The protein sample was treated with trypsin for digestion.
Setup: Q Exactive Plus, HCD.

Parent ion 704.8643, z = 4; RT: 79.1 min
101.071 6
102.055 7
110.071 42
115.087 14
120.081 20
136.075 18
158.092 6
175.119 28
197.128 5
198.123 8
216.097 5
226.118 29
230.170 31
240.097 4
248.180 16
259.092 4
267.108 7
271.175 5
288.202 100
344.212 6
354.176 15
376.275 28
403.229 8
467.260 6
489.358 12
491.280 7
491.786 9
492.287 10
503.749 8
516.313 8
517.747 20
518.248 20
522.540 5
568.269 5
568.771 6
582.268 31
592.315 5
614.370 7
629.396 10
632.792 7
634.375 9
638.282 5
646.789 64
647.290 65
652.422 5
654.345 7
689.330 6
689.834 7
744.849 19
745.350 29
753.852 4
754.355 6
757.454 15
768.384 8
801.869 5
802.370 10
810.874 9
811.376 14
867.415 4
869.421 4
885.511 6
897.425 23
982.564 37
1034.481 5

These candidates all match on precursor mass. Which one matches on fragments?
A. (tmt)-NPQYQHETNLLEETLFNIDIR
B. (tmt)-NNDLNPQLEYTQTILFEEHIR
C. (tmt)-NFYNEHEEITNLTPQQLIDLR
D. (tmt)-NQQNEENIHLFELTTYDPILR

Option: C; peptide: (tmt)-NFYNEHEEITNLTPQQLIDLR.

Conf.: 99%
Matched peaks:
288.20 → y2
647.29 → b8^2 iso1
646.79 → b8^2
110.07 → Imm-H
982.56 → y8
582.27 → b7^2
230.17 → tag ion
226.12 → internal-PQ
745.35 → b10-18^2 iso1
175.12 → y1
897.43 → b5
518.25 → b6^2 iso1
517.75 → b6^2
120.08 → Imm-F
744.85 → b10-18^2
136.08 → Imm-Y
354.18 → internal-PQQ
757.45 → y6
811.38 → b11^2 iso1
802.37 → b11-17^2
492.29 → y8^2 iso1
629.40 → y5
491.79 → y8^2
810.87 → b11^2
516.31 → y4
198.12 → internal-PQ-28
403.23 → y3
768.38 → b4
654.35 → b3
267.11 → internal-EH
102.06 → Imm-E
491.28 → b2
885.51 → y7
101.07 → Imm-Q
158.09 → y1-17
344.21 → b1
467.26 → internal-PQQL
754.36 → b10^2 iso1
1034.48 → b6
638.28 → b8-17^2
801.87 → b11-18^2
271.18 → y2-17
216.10 → internal-TN
867.42 → b12^2
753.85 → b10^2
259.09 → internal-EE